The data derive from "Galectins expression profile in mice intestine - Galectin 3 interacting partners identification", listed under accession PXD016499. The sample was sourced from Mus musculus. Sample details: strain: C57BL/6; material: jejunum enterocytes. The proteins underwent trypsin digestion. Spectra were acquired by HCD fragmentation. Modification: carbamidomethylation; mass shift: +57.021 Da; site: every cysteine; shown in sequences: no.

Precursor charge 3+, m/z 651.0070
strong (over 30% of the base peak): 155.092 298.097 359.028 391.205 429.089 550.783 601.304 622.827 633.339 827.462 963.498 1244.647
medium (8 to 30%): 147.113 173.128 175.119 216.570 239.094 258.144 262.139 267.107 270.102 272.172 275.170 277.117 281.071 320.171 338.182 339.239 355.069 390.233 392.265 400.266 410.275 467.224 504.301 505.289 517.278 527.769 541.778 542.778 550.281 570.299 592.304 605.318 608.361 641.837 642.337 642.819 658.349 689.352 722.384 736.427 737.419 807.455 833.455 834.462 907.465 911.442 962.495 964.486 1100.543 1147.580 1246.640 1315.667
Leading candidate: HCPLKAPGGPEAGAAHKPR
Estimated probability: 99%
Precursor mass error: -0.7 ppm | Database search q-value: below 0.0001 | Neutral mass: 1949.999 Da | Stretches of unproven order: P3-L4, P10-E11, G13-A14, A15-H16
Matched peaks: y1 (175.12) | y2 (272.17) | y3 (400.27) | y5 (608.36) | y7 (736.43) | y8 (807.46) | y10++ (517.28) | y12 (1147.58) | y13 (1244.65) | y13++ (622.83) | y14++ (658.35) | y15++ (722.38) | y17++ (827.46) | y18++ (907.47) | y18+++ (605.32) | b2 (298.10) | b6-H2O (689.35) | a2 (270.10) | internal PLK (339.24) | internal PLKA (410.28)
Looks chimeric with: VTHELQAMKDK [z=2] - y1 (147.11) | y2 (262.14) | b3 (338.18) | y3 (390.23) | b4 (467.22) | y7 (833.46) | y8 (962.50)